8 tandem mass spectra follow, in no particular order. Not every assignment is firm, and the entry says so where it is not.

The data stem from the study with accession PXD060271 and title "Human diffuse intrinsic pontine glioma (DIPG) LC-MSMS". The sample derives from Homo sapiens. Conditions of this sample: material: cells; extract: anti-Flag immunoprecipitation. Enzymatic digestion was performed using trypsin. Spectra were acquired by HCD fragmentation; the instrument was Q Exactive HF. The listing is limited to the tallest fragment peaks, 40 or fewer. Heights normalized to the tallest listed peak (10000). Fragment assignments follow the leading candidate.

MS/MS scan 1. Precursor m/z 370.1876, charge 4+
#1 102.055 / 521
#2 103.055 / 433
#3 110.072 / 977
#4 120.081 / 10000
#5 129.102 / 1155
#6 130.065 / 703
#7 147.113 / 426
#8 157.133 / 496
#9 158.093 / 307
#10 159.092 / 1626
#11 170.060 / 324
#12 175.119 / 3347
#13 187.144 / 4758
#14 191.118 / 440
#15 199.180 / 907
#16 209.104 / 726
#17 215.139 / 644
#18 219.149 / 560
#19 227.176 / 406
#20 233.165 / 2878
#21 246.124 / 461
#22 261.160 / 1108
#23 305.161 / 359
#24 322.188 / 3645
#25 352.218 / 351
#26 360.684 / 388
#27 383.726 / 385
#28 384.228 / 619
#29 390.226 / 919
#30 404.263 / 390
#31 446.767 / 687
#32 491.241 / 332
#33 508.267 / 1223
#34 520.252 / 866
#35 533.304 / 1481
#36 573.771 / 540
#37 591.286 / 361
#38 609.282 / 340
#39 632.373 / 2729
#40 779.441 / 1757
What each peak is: 175.12 = y1 +R, 322.19 = y2 +F, 508.27 = y3 +W, 573.77 = y8^2, 261.16 = b2 +FL, 158.09 = y1-NH3, 305.16 = y2-NH3, 491.24 = y3-NH3, 246.12 = y3-NH3^2, 233.17 = a2, 209.10 = int AH, 102.06 = Imm-E, 110.07 = Imm-H, 120.08 = Imm-F, 159.09 = Imm-W
Putative peptide: FLAHKDEEWFR
Match confidence: very high, 99%
Mass error: +4.3 ppm
Peptide ends: one end was not made by the enzyme

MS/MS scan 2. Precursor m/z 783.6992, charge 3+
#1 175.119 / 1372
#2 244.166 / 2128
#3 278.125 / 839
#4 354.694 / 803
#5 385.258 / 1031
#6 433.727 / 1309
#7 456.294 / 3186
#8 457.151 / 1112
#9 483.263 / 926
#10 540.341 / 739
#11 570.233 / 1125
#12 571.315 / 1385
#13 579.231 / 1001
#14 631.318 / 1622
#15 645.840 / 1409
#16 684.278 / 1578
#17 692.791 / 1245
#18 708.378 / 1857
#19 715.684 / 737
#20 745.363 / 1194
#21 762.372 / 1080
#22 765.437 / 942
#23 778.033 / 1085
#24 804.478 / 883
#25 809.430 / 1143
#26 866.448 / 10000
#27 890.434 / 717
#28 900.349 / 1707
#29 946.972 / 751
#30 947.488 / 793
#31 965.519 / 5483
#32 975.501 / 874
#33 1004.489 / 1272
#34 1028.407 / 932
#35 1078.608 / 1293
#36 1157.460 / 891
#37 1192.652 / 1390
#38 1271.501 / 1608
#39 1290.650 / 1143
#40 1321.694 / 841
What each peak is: 175.12 = y1 +R, 385.26 = y3 +PI, 456.29 = y4 +A, 571.32 = y5 +D, 708.38 = y6 +H, 354.69 = y6^2, 809.43 = y7 +T, 866.45 = y8 +G, 433.73 = y8^2, 965.52 = y9 +V, 483.26 = y9^2, 1078.61 = y10 +L, 1192.65 = y11 +N, 1321.69 = y12 +E, 890.43 = y16^2, 946.97 = y17^2 +L, 1004.49 = y18^2 +D, 715.68 = y19^3 +H, 457.15 = b3 +[+57.0215]-M[+15.9949]HD, 570.23 = b4 +L, 684.28 = b5 +N, 900.35 = b7 +TD, 1028.41 = b8 +Q, 1157.46 = b9 +E, 579.23 = b9^2, 1271.50 = b10 +N, 692.79 = b11^2 +L, 278.13 = b2-CH4SO, 762.37 = precursor-CH4SO^3, 778.03 = precursor-NH3^3
Putative peptide: [+57.0215]-M[+15.9949]HDLNTDQENLVGTHDAPIR
Match confidence: very low, 35%
Alternatives: M[+15.9949]H[+57.0215]DLNTDQENLVGTHDAPIR (very low, 35%)

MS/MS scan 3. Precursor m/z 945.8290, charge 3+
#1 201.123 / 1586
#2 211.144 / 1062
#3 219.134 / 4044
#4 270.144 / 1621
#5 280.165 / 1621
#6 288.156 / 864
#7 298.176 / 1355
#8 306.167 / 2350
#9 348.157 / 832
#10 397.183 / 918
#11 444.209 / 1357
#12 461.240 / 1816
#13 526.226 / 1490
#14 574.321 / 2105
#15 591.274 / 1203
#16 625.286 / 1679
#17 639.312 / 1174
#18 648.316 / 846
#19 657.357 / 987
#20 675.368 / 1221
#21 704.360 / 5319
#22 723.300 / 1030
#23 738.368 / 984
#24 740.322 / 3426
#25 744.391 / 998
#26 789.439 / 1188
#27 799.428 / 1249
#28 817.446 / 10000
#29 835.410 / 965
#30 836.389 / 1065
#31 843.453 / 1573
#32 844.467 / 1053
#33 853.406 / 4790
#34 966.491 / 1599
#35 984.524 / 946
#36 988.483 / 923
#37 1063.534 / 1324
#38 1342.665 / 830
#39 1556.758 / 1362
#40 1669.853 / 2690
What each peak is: 219.13 = y2 +SL, 306.17 = y3 +S, 444.21 = b4, 591.27 = b5 +F, 704.36 = b6 +I, 817.45 = b7 +L, 1342.67 = b12, 1556.76 = b14 +VD, 1669.85 = b15 +L, 201.12 = y2-H2O, 288.16 = y3-H2O, 799.43 = b7-H2O, 211.14 = int LP, 280.17 = int PIS-H2O, 298.18 = int PIS, 348.16 = int AEF, 397.18 = int PNGQ, 461.24 = int AEFI, 526.23 = int PNGQE, 574.32 = int PISYL, 675.37 = int PISYLT
Putative peptide: DKAEFILPNGQEVDLPISYLTSVSSL
Match confidence: high, 90%
Mass error: +2.2 ppm
Peptide ends: one end was not made by the enzyme

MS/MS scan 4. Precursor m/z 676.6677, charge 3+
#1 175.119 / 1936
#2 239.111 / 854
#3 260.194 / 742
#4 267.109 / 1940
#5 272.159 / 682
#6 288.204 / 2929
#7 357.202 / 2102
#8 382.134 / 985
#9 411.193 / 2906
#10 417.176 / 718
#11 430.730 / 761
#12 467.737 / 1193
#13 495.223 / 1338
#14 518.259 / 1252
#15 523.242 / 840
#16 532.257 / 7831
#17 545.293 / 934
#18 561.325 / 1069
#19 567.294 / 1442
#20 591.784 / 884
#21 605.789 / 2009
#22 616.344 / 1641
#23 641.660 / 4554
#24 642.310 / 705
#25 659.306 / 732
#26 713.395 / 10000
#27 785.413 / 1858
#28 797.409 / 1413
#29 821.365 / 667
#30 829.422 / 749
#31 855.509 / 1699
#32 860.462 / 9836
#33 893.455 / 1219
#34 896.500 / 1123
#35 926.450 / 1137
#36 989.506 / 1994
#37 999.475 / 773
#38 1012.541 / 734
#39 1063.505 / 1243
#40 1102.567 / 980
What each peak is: 175.12 = y1 +R, 288.20 = y2 +L, 616.34 = y5 +AQE, 713.40 = y6 +P, 357.20 = y6^2, 860.46 = y7 +F, 430.73 = y7^2, 989.51 = y8 +E, 267.11 = b2 +HE, 382.13 = b3 +D, 495.22 = b4 +L, 239.11 = a2
Putative peptide: HEDLKDM[+57.0215]LEFPAQELR
Match confidence: very low, 35%
Alternatives: HEDLKD[+57.0215]MLEFPAQELR (very low, 20%); HEDLK[+57.0215]DMLEFPAQELR (very low, 20%)

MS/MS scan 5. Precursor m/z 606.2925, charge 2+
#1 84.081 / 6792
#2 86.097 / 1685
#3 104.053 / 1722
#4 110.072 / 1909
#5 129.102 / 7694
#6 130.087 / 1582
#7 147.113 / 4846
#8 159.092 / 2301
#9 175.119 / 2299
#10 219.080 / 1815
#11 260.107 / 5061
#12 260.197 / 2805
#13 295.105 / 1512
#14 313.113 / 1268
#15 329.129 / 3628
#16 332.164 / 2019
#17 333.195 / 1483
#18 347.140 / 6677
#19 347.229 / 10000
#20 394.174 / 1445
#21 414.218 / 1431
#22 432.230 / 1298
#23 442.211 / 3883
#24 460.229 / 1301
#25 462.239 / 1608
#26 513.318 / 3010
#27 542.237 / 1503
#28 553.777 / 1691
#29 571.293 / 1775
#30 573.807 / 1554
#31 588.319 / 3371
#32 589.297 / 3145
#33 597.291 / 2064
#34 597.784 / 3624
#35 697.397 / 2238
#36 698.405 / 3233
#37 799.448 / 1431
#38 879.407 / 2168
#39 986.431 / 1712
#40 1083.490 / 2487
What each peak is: 147.11 = y1 +K, 333.20 = y2 +W, 986.43 = y9, 1083.49 = y10 +P, 542.24 = y10^2, 597.29 = b6, 879.41 = b9 +D[-18.0106]GQ, 129.10 = y1-H2O, 130.09 = y1-NH3, 597.78 = precursor-NH3^2, 84.08 = Imm-K-NH3, 159.09 = Imm-W
Putative peptide: KPNEGAD[-18.0106]GQWK
Match confidence: moderate, 65%
Alternatives: KPNE[-18.0106]GADGQWK (very low, 20%)

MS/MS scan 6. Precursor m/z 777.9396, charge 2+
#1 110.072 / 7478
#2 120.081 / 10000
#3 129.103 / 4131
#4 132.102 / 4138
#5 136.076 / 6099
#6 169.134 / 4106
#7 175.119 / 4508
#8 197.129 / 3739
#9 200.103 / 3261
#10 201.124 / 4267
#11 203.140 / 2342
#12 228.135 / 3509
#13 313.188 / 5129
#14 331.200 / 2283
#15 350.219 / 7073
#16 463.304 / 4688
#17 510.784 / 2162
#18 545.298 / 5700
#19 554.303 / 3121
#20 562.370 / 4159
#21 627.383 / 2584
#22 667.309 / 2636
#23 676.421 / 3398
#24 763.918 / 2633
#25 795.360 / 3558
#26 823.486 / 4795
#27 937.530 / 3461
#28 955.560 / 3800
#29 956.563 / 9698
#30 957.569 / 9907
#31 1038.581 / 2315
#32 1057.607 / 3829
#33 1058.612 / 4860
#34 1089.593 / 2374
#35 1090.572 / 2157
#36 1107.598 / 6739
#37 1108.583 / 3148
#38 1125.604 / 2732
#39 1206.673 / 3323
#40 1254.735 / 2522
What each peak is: 132.10 = y1 +L, 203.14 = y2 +A, 331.20 = y3 +Q, 350.22 = b3 +VLH, 463.30 = b4 +I, 562.37 = b5 +V, 676.42 = b6 +N, 823.49 = b7 +F, 937.53 = b8 +N, 1038.58 = b9 +T, 1125.60 = b10 +S, 313.19 = y3-H2O, 510.78 = b9-H2O^2, 1107.60 = b10-H2O, 1108.58 = b10-NH3, 554.30 = b10-H2O^2, 1206.67 = b11-H2O, 200.10 = int QA, 228.14 = int VQ, 110.07 = Imm-H, 120.08 = Imm-F
Putative peptide: VLHIVNFNTSVQAL
Match confidence: very high, 99%
Mass error: +5.2 ppm
Peptide ends: one end was not made by the enzyme

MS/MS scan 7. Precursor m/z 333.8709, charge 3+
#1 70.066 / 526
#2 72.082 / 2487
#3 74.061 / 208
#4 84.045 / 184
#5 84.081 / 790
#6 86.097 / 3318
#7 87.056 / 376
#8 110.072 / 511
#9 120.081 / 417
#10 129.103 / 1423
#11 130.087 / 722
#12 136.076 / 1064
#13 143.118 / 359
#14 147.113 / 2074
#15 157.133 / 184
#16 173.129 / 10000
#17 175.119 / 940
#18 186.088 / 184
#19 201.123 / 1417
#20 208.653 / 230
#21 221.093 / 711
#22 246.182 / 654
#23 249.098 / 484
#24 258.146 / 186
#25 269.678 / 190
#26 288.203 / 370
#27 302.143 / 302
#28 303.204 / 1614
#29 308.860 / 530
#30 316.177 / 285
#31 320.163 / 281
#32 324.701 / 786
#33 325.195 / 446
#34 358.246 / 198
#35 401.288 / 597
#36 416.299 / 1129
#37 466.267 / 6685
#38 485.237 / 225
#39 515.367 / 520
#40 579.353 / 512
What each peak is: 175.12 = y1 +R, 416.30 = y3 +LK, 208.65 = y3^2, 515.37 = y4 +V, 358.25 = y6^2 +SL, 485.24 = b6, 186.09 = a3, 72.08 = Imm-V, 84.08 = Imm-K-NH3, 86.10 = Imm-L/I
Putative peptide: GS[-18.0106]SASLVLKR
Match confidence: very low, 15%
Alternatives: GSS[-18.0106]ASLVLKR (very low, 15%)

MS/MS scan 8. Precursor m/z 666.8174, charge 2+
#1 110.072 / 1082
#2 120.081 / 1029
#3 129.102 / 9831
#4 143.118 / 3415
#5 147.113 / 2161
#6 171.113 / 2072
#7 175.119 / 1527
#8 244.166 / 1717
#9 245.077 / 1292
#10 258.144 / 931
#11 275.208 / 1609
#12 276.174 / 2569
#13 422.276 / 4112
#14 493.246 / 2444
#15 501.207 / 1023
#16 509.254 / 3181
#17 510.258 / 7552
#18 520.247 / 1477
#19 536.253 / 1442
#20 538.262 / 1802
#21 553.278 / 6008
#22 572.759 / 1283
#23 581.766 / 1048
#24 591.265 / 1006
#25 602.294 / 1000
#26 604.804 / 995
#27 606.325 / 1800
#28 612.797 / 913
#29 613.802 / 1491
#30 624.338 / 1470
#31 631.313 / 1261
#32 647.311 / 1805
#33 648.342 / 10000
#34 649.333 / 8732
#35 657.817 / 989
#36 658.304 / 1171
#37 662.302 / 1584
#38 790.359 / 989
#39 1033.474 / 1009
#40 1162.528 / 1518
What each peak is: 147.11 = y1 +K, 591.27 = y5, 662.30 = y6 +A, 790.36 = y7 +Q, 1033.47 = y9 +DK, 1162.53 = y10 +E, 581.77 = y10^2, 171.11 = b2 +AV, 129.10 = y1-H2O, 258.14 = y2-H2O, 572.76 = y10-H2O^2, 520.25 = b10-H2O^2, 143.12 = a2, 657.82 = precursor-H2O^2, 658.30 = precursor-NH3^2
Putative peptide: AVEDKQAGEEEK
Match confidence: very high, 99%
Mass error: -0.2 ppm
Peptide ends: one end was not made by the enzyme